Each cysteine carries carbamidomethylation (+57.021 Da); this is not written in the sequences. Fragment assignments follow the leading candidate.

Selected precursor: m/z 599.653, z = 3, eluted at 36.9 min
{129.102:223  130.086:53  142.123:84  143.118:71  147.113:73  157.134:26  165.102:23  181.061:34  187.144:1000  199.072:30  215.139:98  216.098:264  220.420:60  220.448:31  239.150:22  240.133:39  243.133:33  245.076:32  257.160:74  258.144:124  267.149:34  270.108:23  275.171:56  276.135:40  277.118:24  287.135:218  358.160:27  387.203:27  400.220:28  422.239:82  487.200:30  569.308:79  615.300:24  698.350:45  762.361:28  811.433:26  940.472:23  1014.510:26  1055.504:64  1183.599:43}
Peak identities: {"147.113": "y1 +K", "275.171": "y2 +Q", "422.239": "y3 +F", "569.308": "y4 +F", "698.350": "y5 +E", "811.433": "y6 +L", "940.472": "y7 +E", "1055.504": "y8 +D", "1183.599": "y9 +K", "215.139": "b2 +TI", "129.102": "y1-H2O", "130.086": "y1-NH3", "257.160": "y2-H2O", "258.144": "y2-NH3", "187.144": "a2", "216.098": "int. SQ", "243.133": "int. EL", "245.076": "int. DE", "276.135": "int. FQ", "277.118": "int. EF", "287.135": "int. SQA", "358.160": "int. DEL", "400.220": "int. ISQA", "487.200": "int. DELE"}
Putative peptide: TISQALKDELEFFQK, probability 99%
Mods: none | Chemical formula: C82H129N19O26 | Calculated mass: 1795.9356 Da | Backbone bonds with an ion: 10 of 14 | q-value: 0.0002 | Organism: Plasmodium falciparum | Measured neutral mass: 1795.937 Da | Order not fixed by the main ion series: T1-I2, S3-L6

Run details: Organism of origin: Plasmodium falciparum 3D7. Interaction partners of the Plasmodium falciparum RING-box protein Rbx1 were identified by Myc-Trap immunoprecipitation from parasites episomally expressing myc-tagged PfRbx1. Wild type D10 parasites processed the same way served as the control, with three experiments each. Experimental condition: genotype: episomal PfRbx1-myc expression; treatment: Myc-Trap immunoprecipitation; extract: anti-Myc immunoprecipitate eluate. Enzyme used for proteolysis: trypsin. Fragmentation: HCD; instrument: Q Exactive HF.